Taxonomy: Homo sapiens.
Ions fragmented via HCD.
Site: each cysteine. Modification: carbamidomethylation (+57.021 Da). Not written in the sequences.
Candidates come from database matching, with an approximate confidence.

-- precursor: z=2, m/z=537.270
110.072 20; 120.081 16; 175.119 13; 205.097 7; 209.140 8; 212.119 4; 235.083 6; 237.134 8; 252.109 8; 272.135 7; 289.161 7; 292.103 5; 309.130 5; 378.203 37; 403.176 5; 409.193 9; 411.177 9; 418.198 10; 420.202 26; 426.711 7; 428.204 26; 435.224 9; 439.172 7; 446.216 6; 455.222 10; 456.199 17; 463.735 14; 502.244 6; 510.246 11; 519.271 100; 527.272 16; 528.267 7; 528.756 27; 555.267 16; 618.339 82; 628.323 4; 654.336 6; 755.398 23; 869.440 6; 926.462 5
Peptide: FGNHVVMNR (confidence 99%)
Mods: none | Explained intensity: 90% | Bonds covered: 8 of 8 | Taxon: Homo sapiens | Observed mass: 1072.525 Da
Peak assignments:
mz,ion
175.12,y1
289.16,y2
420.20,y3
519.27,y4
618.34,y5
755.40,y6
378.20,y6++
869.44,y7
435.22,y7++
926.46,y8
463.74,y8++
205.10,b2
456.20,b4
555.27,b5
654.34,b6
272.14,y2-NH3
403.18,y3-NH3
502.24,y4-NH3
426.71,y7-NH3++
455.22,y8-NH3++
439.17,b4-NH3
428.20,a4
527.27,a5
528.27,precursor-H2O++
528.76,precursor-NH3++
209.14,int HV-CO
237.13,int HV
252.11,int NH
309.13,int GNH
110.07,H immonium
120.08,F immonium